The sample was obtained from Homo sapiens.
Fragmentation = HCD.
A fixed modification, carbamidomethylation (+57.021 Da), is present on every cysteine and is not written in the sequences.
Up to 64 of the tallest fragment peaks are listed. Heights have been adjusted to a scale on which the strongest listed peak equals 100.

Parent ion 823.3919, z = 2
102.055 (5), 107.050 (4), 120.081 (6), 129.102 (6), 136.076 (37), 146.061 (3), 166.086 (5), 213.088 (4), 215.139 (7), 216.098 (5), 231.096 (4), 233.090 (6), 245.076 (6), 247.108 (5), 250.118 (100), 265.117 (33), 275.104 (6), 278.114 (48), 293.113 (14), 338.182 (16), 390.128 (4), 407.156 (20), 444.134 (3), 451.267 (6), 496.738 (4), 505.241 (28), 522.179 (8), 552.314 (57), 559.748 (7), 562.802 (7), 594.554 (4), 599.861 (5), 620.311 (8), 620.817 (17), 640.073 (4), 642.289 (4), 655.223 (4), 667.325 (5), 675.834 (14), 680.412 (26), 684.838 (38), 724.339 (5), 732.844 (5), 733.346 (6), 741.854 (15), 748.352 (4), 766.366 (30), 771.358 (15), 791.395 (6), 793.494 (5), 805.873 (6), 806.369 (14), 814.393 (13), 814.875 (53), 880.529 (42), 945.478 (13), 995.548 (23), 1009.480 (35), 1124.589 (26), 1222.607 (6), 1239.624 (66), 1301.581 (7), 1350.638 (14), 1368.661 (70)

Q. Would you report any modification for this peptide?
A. Nope.

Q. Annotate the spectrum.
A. 250.12 is a2, 1368.66 is y11, 1239.62 is y10, 552.31 is y4, 814.88 is parent-17^2, 278.11 is b2, 880.53 is y7, 684.84 is y11^2, 136.08 is immonium Y, 265.12 is int YE-28, 766.37 is y12^2, 680.41 is y5, 1124.59 is y9, 995.55 is y8, 407.16 is b3, 338.18 is y2, 1350.64 is y11-18, 293.11 is int YE, 675.83 is y11-18^2, 814.39 is parent-18^2, 620.31 is y10^2, 522.18 is b4, 215.14 is int TL, 562.80 is y9^2, 1222.61 is y10-17, 245.08 is int ED, 451.27 is y3, 733.35 is b12^2+i, 275.10 is int YE-18, 732.84 is b12^2, 793.49 is y6, 724.34 is b12-17^2, 102.06 is immonium E, 390.13 is b3-17

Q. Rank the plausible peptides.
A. NYEDEDSLKTLRY - 99%

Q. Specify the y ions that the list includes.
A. y2, y3, y4, y5, y6, y7, y8, y9, y10, y11 and y12.

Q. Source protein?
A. DNA topoisomerase 2-alpha (TOP2A, P11388), residues 521 to 533.